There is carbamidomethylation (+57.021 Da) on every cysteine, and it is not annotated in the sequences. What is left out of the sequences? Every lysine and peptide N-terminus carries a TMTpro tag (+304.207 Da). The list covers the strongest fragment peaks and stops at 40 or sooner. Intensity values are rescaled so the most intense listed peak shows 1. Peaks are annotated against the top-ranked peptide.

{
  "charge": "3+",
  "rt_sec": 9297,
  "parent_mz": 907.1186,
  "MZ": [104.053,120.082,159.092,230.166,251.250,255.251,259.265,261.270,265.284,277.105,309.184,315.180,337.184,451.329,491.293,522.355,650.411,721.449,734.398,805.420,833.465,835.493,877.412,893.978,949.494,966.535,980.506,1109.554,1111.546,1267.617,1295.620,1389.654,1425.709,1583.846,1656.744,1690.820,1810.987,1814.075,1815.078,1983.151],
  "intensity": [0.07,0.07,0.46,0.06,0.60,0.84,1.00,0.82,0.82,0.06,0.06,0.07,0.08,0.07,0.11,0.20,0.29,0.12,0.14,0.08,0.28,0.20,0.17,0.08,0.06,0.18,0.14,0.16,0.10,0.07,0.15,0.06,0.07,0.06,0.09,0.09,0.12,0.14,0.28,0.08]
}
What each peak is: imm M (104.053), imm W (159.092), y2 (522.355), y3 (650.411), y4 (721.449), b4 (734.398), b5 (833.465), y5 (835.493), y6 (966.535), b6 (980.506), b8 (1295.620)
Peptide: SVNEVM(ox)EWMNNVMNAQAK [very strong]
Modifications: oxidation on M6; Chemical formula: C103[13C]14H189N27[15N]4O36S3; Precursor error: -3.1 ppm; Intensity explained: 26%; Bond coverage: 9 of 17; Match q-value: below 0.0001; Measured neutral mass: 2718.334 Da; Residues the ladder does not order: S1-E4, E7-W8, M9-V12, A17-K18

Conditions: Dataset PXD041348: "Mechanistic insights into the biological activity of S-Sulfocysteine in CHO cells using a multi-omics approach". The sample originates from Cricetulus griseus. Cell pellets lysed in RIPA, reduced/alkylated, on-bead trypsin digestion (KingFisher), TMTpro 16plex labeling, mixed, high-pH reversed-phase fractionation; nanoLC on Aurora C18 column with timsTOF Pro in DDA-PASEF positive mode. Conditions of this sample: run type: fraction series; strain: CHO-K1 GS; material: cells; extract: tryptic peptides, high pH reversed-phase fraction; fraction: fraction 4. Proteins were proteolysed with trypsin. Note that the instrument was timsTOF Pro.